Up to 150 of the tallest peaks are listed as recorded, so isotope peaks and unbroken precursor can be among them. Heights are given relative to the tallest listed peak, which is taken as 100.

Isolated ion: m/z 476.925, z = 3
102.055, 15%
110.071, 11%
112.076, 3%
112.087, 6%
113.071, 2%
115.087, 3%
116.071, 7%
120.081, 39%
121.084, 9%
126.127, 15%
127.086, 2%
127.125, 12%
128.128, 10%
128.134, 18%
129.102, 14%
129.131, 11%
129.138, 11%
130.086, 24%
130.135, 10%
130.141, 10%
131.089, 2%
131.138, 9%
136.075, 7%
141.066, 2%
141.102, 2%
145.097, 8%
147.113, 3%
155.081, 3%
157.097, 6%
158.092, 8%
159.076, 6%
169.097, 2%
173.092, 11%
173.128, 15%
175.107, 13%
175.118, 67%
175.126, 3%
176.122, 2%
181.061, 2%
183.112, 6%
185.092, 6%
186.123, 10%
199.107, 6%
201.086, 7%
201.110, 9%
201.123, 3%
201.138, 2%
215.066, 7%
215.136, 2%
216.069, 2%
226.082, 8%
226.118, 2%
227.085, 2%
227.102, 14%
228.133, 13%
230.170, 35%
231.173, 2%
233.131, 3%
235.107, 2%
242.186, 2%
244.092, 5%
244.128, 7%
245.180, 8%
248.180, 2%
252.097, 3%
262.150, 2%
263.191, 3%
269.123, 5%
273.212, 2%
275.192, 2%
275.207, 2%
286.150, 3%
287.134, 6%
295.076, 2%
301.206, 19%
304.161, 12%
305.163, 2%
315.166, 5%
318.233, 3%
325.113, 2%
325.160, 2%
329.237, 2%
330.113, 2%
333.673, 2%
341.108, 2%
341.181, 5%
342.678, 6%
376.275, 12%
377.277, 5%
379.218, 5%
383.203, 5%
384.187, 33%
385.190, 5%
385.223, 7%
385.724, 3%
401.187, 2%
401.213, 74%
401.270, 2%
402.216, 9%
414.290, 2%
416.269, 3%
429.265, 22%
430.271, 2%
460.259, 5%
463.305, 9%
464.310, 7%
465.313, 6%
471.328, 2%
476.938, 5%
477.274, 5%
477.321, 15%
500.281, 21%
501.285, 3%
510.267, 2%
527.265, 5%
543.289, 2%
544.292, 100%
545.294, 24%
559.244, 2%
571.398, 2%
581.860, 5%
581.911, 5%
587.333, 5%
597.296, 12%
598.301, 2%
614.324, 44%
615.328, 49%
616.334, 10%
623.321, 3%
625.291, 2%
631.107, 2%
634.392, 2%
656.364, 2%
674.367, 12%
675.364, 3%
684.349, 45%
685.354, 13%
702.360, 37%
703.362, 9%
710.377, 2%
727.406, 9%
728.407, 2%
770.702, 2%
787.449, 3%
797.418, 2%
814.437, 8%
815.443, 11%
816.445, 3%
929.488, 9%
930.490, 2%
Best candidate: (tmt)-AQDASLNVPER
Confidence: 99%
Close rivals: none in contention
Modified residues: a TMT 6/10/11-plex tag on the N-terminus; Theoretical neutral mass: 1427.7571 Da; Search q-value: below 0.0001; Organism: Mus musculus
Assigned peaks: 544.29 b3, 401.21 y3, 175.12 y1, 615.33 b4, 684.35 b5-H2O, 614.32 y5, 702.36 b5, 230.17 whole tag, 384.19 y3-NH3, 545.29 b3 isotope, 429.27 b2, 500.28 y4, 301.21 b1, 128.13 tag reporter, 173.13 internal SL-CO, 102.06 E immonium, 126.13 tag reporter, 227.10 internal PE, 685.35 b5-H2O isotope, 228.13 internal LN, 127.13 tag reporter, 597.30 y5-NH3, 304.16 y2, 674.37 a5, 129.13 tag reporter, 815.44 b6, 129.14 tag reporter, 616.33 b4 isotope, 128.13 tag reporter, 130.14 tag reporter, 130.14 tag reporter, 131.14 tag reporter, 727.41 y6, 402.22 y3 isotope, 201.11 y3^2, 703.36 b5 isotope, 929.49 b7, 158.09 y1-NH3, 814.44 y7, 199.11 internal PE-CO, 112.09 R-NH3 immonium, 159.08 internal AS, 183.11 internal SL-H2O, 287.13 y2-NH3, 385.19 y3-NH3 isotope, 527.27 b3-NH3, 587.33 a4, 383.20 y3-H2O, 244.09 internal QD, 315.17 internal SLN, 201.12 internal SL, 816.45 b6 isotope, 787.45 a6, 286.15 y2-H2O, 501.29 y4 isotope, 401.27 a2, 598.30 y5-NH3 isotope, 710.38 y6-NH3, 273.21 a1, 797.42 y7-NH3, 305.16 y2 isotope, 231.17 whole tag isotope, 176.12 y1 isotope, 430.27 b2 isotope, 930.49 b7 isotope, 728.41 y6 isotope, 141.07 internal AS-H2O

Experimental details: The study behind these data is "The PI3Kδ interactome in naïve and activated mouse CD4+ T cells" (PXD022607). This one is from Mus musculus. The sample: material: CD4+ T cell blasts; extract: streptavidin affinity purification; mixed: p110δ-AviTag vs control pull-down, unstimulated vs TCR-stimulated. Enzyme: trypsin. Spectra from Q Exactive Plus, fragmentation method HCD.